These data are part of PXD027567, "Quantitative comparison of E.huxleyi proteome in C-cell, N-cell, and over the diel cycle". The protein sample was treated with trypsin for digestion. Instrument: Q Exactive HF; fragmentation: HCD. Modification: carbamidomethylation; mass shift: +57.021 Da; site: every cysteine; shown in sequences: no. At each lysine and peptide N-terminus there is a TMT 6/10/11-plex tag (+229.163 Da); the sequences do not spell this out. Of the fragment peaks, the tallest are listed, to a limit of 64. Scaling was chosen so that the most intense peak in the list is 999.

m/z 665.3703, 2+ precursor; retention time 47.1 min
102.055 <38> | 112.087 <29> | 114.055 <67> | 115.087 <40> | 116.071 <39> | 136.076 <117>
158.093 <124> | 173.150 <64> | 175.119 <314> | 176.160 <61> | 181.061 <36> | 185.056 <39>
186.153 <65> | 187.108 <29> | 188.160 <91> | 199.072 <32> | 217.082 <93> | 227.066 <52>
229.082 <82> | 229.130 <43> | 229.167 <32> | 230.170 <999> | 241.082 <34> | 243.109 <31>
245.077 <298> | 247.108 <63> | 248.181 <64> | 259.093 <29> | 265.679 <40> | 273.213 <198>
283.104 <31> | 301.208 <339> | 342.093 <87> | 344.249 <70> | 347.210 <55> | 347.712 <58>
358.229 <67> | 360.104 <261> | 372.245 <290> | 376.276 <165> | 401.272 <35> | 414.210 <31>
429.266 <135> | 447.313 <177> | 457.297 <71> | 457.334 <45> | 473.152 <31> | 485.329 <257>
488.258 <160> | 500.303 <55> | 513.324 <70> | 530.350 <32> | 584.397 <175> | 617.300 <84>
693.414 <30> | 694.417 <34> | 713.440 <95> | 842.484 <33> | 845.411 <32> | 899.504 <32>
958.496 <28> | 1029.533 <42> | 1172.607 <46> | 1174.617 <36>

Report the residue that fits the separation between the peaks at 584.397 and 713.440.
The interval measures 129.043 and matches glutamate (E), residue mass 129.043.

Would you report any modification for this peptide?
No, nothing to report.

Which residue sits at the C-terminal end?
Arginine, written R.

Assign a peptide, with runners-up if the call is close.
AALVEEGNAAR, probability 99%

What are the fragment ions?
175.119: y1 +R; 488.258: y5; 617.300: y6 +E; 845.411: y8 +VE; 958.496: y9 +L; 1029.533: y10 +A; 301.208: b1 +A; 372.245: b2 +A; 485.329: b3 +L; 584.397: b4 +V; 713.440: b5 +E; 842.484: b6 +E; 899.504: b7 +G; 158.093: y1-17; 229.130: y2-17; 414.210: y4-17; 273.213: a1; 344.249: a2; 457.334: a3; 243.109: int(GNA); 102.055: E immonium; 112.087: R-17 immonium; 230.170: tag ion

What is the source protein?
Serine--tRNA ligase (EHUX00137_LOCUS40699, A0A6V2WQE6), residues 123 to 133; the same sequence is also encoded elsewhere (other genes: 1).

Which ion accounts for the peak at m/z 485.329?
The signal at m/z 485.329 is annotated b3: the first 3 residues (AAL), charge 1+.